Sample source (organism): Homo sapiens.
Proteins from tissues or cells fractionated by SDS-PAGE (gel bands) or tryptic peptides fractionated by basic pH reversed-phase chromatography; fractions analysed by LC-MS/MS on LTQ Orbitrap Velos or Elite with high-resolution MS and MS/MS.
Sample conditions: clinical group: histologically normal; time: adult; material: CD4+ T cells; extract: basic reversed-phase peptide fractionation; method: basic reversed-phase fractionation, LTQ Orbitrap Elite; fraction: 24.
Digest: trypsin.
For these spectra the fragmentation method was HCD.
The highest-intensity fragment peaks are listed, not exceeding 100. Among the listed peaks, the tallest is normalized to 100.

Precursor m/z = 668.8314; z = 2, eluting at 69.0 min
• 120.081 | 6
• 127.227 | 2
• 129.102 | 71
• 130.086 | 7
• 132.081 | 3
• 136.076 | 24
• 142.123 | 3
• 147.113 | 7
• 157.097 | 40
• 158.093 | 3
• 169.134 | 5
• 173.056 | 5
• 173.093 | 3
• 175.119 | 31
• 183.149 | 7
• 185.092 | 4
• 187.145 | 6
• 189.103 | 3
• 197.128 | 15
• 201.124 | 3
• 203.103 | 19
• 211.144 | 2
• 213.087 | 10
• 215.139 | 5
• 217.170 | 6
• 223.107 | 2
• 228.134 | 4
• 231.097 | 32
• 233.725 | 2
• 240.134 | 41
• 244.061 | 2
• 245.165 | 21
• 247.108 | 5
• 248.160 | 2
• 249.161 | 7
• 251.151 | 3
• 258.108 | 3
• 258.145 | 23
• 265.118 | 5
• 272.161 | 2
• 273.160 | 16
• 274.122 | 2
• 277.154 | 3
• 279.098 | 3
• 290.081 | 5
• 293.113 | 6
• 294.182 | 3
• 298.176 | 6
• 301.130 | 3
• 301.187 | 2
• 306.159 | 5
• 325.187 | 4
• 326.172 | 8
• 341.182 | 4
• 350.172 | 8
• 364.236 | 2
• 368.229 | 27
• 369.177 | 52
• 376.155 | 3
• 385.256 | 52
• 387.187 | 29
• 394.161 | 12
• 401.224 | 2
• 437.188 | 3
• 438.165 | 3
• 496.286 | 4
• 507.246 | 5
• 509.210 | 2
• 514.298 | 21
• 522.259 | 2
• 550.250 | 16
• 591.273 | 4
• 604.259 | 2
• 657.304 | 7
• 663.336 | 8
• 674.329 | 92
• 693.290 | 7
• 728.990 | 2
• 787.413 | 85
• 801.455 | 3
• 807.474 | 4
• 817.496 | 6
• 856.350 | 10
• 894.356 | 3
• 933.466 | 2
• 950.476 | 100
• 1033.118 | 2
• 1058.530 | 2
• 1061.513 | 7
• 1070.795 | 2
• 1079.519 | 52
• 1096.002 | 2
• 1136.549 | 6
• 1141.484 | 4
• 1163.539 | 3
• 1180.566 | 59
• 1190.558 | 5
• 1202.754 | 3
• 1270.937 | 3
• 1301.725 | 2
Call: (carb)-ITEYLC(cam)EPLR
How sure: 99%
Modified residues: carbamylation on the N-terminus and carbamidomethylation on C6 | Precursor error: -0.8 ppm | Matched intensity: 77% | Backbone bonds with an ion: 8 of 9 | Neutral mass: 1335.648 Da
Peak identities: 175.119 [y1], 385.256 [y3], 514.298 [y4], 674.329 [y5], 787.413 [y6], 950.476 [y7], 1079.519 [y8], 1180.566 [y9], 157.097 [b1], 258.145 [b2], 387.187 [b3], 550.250 [b4], 663.336 [b5], 158.093 [y1-NH3], 368.229 [y3-NH3], 496.286 [y4-H2O], 657.304 [y5-NH3], 1061.513 [y8-H2O], 1163.539 [y9-NH3], 240.134 [b2-H2O], 369.177 [b3-H2O], 129.102 [a1], 522.259 [a4], 183.149 [internal-PL-CO], 203.103 [internal-TE-CO], 211.144 [internal-PL], 213.087 [internal-TE-H2O], 231.097 [internal-TE], 249.161 [internal-YL-CO], 265.118 [internal-EY-CO], 274.122 [internal-LC(cam)], 277.154 [internal-YL], 290.081 [internal-C(cam)E], 293.113 [internal-EY], 394.161 [internal-TEY], 437.188 [internal-YLC(cam)], 507.246 [internal-TEYL], 136.076 [immonium Y]